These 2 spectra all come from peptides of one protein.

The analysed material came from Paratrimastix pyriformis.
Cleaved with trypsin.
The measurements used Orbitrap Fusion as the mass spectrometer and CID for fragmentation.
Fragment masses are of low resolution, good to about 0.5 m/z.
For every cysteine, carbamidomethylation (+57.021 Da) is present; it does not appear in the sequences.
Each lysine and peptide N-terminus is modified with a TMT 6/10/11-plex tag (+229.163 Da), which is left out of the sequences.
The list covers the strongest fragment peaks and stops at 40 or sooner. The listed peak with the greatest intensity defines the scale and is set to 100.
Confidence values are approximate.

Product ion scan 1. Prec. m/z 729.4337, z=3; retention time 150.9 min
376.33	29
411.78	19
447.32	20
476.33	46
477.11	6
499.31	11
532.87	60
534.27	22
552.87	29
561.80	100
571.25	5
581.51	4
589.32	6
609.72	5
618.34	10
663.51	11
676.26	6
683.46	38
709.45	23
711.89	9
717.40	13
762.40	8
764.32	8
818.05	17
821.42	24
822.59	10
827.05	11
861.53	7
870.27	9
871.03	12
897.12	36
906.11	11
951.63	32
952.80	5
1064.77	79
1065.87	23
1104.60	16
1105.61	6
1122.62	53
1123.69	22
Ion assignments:
ion	m/z
y1	376.33
y2	447.32
b7^2	476.33
b3	499.31
b8^2	532.87
y3	534.27
y9-H2O^2	552.87
y9^2	561.80
b9^2	581.51
y10^2	618.34
y4	663.51
b5	709.45
b12^2	711.89
b13^2	762.40
y5	764.32
b14-H2O^2	818.05
y6	821.42
b14^2	827.05
b15-H2O^2	861.53
b16-H2O^2	897.12
b16^2	906.11
b7	951.63
b7 M+1	952.80
b8	1064.77
b8 M+1	1065.87
y9-H2O	1104.60
y9	1122.62
y9 M+1	1123.69
Hits:
* AVVPIIEIPGFGTESAK, 99%

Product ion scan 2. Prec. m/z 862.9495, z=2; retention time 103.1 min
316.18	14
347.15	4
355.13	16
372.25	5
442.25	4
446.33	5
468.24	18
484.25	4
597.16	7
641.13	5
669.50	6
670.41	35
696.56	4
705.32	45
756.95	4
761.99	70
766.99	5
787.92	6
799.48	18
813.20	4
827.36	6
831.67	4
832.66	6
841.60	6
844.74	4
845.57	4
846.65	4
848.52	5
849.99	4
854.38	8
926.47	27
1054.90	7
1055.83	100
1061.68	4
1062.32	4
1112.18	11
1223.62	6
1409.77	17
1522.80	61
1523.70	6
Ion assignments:
ion	m/z
y3	316.18
b2-NH3	355.13
b2	372.25
y5-H2O	484.25
y7	670.41
y8 or a7	799.48
b7	827.36
b8	926.47
b9	1055.83
b11	1223.62
b13	1409.77
b14	1522.80
b14 M+1	1523.70
Hits:
* AAPATDAVEPAGELPS, 99%

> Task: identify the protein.
leucine--tRNA ligase (PAPYR_1880, A0ABQ8URH5).

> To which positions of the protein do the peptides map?
AVVPIIEIPGFGTESAK (461-477), AAPATDAVEPAGELPS (1110-1125).

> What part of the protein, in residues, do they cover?
Of the 1165 residues in the protein, the peptides cover 33, or 3%.